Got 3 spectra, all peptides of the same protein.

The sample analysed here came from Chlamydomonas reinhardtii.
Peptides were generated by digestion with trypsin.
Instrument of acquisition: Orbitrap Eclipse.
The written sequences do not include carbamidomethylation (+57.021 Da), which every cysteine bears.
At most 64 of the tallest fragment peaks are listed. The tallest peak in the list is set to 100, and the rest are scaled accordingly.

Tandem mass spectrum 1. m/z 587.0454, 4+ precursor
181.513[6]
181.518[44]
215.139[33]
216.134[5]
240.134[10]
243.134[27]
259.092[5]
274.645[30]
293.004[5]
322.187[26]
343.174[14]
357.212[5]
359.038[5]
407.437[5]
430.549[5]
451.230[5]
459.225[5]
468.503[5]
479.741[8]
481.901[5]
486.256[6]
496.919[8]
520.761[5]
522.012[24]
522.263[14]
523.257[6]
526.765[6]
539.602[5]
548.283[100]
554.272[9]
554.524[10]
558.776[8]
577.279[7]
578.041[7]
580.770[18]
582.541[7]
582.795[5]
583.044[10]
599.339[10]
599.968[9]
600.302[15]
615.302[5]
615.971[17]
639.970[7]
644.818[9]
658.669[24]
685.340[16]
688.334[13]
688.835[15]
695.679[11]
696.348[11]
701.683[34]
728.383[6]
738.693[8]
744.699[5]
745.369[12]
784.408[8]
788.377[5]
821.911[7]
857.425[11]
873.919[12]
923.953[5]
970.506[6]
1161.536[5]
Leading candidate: LEEKVEELSKDSSSVHPEFR
Estimated probability: 99%
Alternatives: none close
What each peak is:
181.513[6] <n/a>
181.518[44] <n/a>
215.139[33] <a2>
216.134[5] <int SK>
240.134[10] <n/a>
243.134[27] <b2>
259.092[5] <int EE>
274.645[30] <y4^2+>
293.004[5] <n/a>
322.187[26] <y2>
343.174[14] <y5^2+>
357.212[5] <int EKV>
359.038[5] <n/a>
407.437[5] <n/a>
430.549[5] <n/a>
451.230[5] <y3>
459.225[5] <y12^3+>
468.503[5] <n/a>
479.741[8] <y8^2+>
481.901[5] <n/a>
486.256[6] <int EEKV>
496.919[8] <y13^3+>
520.761[5] <b9-NH3^2+>
522.012[24] <n/a>
522.263[14] <n/a>
523.257[6] <y9^2+>
526.765[6] <n/a>
539.602[5] <n/a>
548.283[100] <y4>
554.272[9] <n/a>
554.524[10] <n/a>
558.776[8] <y19^4+>
577.279[7] <n/a>
578.041[7] <n/a>
580.770[18] <y10^2+>
582.541[7] <precursor-H2O^4+>
582.795[5] <precursor-H2O^4+ isotope>
583.044[10] <precursor-H2O^4+ 2nd isotope>
599.339[10] <b5>
599.968[9] <b16^3+>
600.302[15] <b16^3+ isotope>
615.302[5] <n/a>
615.971[17] <y16^3+>
639.970[7] <n/a>
644.818[9] <y11^2+>
658.669[24] <y17^3+>
685.340[16] <y5>
688.334[13] <y12^2+>
688.835[15] <y12^2+ isotope>
695.679[11] <n/a>
696.348[11] <n/a>
701.683[34] <y18^3+>
728.383[6] <b6>
738.693[8] <n/a>
744.699[5] <y19^3+>
745.369[12] <n/a>
784.408[8] <y6>
788.377[5] <n/a>
821.911[7] <b15-H2O^2+>
857.425[11] <b7>
873.919[12] <y15^2+>
923.953[5] <n/a>
970.506[6] <b8>
1161.536[5] <n/a>

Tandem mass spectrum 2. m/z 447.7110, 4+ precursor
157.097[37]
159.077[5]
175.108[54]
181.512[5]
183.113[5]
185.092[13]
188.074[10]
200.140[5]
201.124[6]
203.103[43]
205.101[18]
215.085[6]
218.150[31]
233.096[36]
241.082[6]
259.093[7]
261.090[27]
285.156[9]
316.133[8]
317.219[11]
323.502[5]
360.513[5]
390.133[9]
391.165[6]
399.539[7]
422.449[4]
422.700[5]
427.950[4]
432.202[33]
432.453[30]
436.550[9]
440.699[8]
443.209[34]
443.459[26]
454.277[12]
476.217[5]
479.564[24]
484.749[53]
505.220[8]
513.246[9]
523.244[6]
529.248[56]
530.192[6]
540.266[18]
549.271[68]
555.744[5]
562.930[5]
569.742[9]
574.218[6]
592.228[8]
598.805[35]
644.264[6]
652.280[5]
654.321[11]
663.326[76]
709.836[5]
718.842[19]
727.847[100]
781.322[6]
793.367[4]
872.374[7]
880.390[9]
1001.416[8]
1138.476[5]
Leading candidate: TTMEEVEGARDDHVAK
Estimated probability: 99%
Alternatives: none close
What each peak is:
157.097[37] <n/a>
159.077[5] <n/a>
175.108[54] <a2>
181.512[5] <n/a>
183.113[5] <n/a>
185.092[13] <b2-H2O>
188.074[10] <n/a>
200.140[5] <y2-H2O>
201.124[6] <y2-NH3>
203.103[43] <b2>
205.101[18] <int TM-CO>
215.085[6] <int TM-H2O>
218.150[31] <y2>
233.096[36] <int TM>
241.082[6] <int EE-H2O>
259.093[7] <int EE>
261.090[27] <int ME>
285.156[9] <y5^2+>
316.133[8] <b3-H2O>
317.219[11] <y3>
323.502[5] <y9^3+>
360.513[5] <n/a>
390.133[9] <int MEE>
391.165[6] <n/a>
399.539[7] <y11^3+>
422.449[4] <y15^4+>
422.700[5] <y15^4+ isotope>
427.950[4] <n/a>
432.202[33] <n/a>
432.453[30] <n/a>
436.550[9] <n/a>
440.699[8] <n/a>
443.209[34] <precursor-H2O^4+>
443.459[26] <precursor-NH3^4+>
454.277[12] <y4>
476.217[5] <n/a>
479.564[24] <n/a>
484.749[53] <y9^2+>
505.220[8] <n/a>
513.246[9] <n/a>
523.244[6] <n/a>
529.248[56] <y14^3+>
530.192[6] <n/a>
540.266[18] <y10-H2O^2+>
549.271[68] <y10^2+>
555.744[5] <n/a>
562.930[5] <y15^3+>
569.742[9] <n/a>
574.218[6] <b5-H2O>
592.228[8] <b5>
598.805[35] <y11^2+>
644.264[6] <n/a>
652.280[5] <n/a>
654.321[11] <y12-H2O^2+>
663.326[76] <y12^2+>
709.836[5] <n/a>
718.842[19] <y13-H2O^2+>
727.847[100] <y13^2+>
781.322[6] <n/a>
793.367[4] <y14^2+>
872.374[7] <n/a>
880.390[9] <n/a>
1001.416[8] <n/a>
1138.476[5] <n/a>

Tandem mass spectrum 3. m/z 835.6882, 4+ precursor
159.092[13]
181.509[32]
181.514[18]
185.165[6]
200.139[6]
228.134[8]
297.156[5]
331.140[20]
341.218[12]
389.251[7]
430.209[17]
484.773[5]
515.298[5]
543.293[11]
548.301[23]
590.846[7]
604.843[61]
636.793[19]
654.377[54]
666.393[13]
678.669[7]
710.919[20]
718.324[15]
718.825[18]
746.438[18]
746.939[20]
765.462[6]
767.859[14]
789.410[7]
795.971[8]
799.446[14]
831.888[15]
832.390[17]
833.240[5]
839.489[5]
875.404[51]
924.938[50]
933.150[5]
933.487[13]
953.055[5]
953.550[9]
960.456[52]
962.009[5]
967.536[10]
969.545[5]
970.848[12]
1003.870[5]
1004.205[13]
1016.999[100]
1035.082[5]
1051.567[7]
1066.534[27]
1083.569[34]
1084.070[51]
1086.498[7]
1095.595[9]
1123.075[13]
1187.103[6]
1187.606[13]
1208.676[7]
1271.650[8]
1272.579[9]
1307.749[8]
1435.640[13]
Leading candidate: SGWVLKQPAQLVIAVSQVYWCHGVEDTLR
Estimated probability: 99%
Alternatives: none close
What each peak is:
159.092[13] <Imm-W>
181.509[32] <n/a>
181.514[18] <n/a>
185.165[6] <n/a>
200.139[6] <int QV-CO>
228.134[8] <int QV>
297.156[5] <int QPA>
331.140[20] <b3>
341.218[12] <int QLV>
389.251[7] <y3>
430.209[17] <b4>
484.773[5] <n/a>
515.298[5] <a5>
543.293[11] <b5>
548.301[23] <b10^2+>
590.846[7] <n/a>
604.843[61] <b11^2+>
636.793[19] <y10^2+>
654.377[54] <b12^2+>
666.393[13] <n/a>
678.669[7] <n/a>
710.919[20] <b13^2+>
718.324[15] <y11^2+>
718.825[18] <y11^2+ isotope>
746.438[18] <b14^2+>
746.939[20] <b14^2+ isotope>
765.462[6] <n/a>
767.859[14] <y12^2+>
789.410[7] <y7>
795.971[8] <b15^2+>
799.446[14] <b7>
831.888[15] <y13^2+>
832.390[17] <y13^2+ isotope>
833.240[5] <n/a>
839.489[5] <b16^2+>
875.404[51] <y14^2+>
924.938[50] <y15^2+>
933.150[5] <y24^3+>
933.487[13] <y24^3+ isotope>
953.055[5] <b18^2+>
953.550[9] <b18^2+ isotope>
960.456[52] <y16^2+>
962.009[5] <n/a>
967.536[10] <b9>
969.545[5] <n/a>
970.848[12] <y25^3+>
1003.870[5] <y26^3+>
1004.205[13] <y26^3+ isotope>
1016.999[100] <y17^2+>
1035.082[5] <n/a>
1051.567[7] <n/a>
1066.534[27] <y18^2+>
1083.569[34] <n/a>
1084.070[51] <n/a>
1086.498[7] <y9>
1095.595[9] <b10>
1123.075[13] <y19^2+>
1187.103[6] <y20^2+>
1187.606[13] <y20^2+ isotope>
1208.676[7] <b11>
1271.650[8] <n/a>
1272.579[9] <y10>
1307.749[8] <b12>
1435.640[13] <y11>

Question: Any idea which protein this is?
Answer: AAA+ ATPase domain-containing protein (CHLRE_14g627576v5, A0A2K3CYE9).